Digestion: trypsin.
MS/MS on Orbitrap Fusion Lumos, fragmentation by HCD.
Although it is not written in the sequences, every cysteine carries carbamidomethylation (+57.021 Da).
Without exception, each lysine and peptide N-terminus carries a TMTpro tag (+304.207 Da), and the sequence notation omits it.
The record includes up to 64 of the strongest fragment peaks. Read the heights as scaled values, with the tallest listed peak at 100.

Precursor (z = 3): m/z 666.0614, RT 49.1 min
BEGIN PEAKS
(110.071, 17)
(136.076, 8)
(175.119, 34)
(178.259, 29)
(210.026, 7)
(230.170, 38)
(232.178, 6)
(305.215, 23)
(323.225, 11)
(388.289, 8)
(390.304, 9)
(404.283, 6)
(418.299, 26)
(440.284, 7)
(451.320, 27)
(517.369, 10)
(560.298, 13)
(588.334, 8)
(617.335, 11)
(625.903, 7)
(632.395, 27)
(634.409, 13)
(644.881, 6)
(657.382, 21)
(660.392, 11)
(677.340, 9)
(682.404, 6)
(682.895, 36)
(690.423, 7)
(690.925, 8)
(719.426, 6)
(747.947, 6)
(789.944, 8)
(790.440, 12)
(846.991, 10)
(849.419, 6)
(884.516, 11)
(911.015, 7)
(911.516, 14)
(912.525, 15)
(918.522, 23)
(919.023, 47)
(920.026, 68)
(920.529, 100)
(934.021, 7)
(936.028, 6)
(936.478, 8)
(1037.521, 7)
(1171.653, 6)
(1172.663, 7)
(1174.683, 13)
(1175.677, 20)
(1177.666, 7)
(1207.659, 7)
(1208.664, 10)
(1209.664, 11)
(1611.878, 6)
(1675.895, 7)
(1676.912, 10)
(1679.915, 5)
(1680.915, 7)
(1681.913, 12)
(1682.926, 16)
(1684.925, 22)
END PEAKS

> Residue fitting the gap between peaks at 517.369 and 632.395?
Gap: 115.026 | Match: aspartate (D) | Residue mass: 115.027

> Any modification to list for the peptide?
No modifications to list.

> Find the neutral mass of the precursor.
In daltons, 1995.162, from (m/z − 1.00728) × 3.

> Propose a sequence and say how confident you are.
#1 LVDSVKENAGTVR	0.99

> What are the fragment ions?
682.895 (y10²⁺); 175.119 (y1); 632.395 (b3); 418.299 (b1); 305.215 (intact tag); 790.440 (y12²⁺ isotope); 660.392 (parent-NH3³⁺); 617.335 (y6); 517.369 (b2); 390.304 (a1); 789.944 (y12²⁺); 690.925 (b7²⁺ isotope); 690.423 (b7²⁺); 625.903 (b6²⁺); 719.426 (b4)

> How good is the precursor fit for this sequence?
The calculated m/z comes out at 666.0609, for an error of +0.7 ppm.

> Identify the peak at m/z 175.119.
Peak m/z 175.119 -> y1: the last residue (R), charge 1+.

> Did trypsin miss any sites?
1 left uncut: after K6.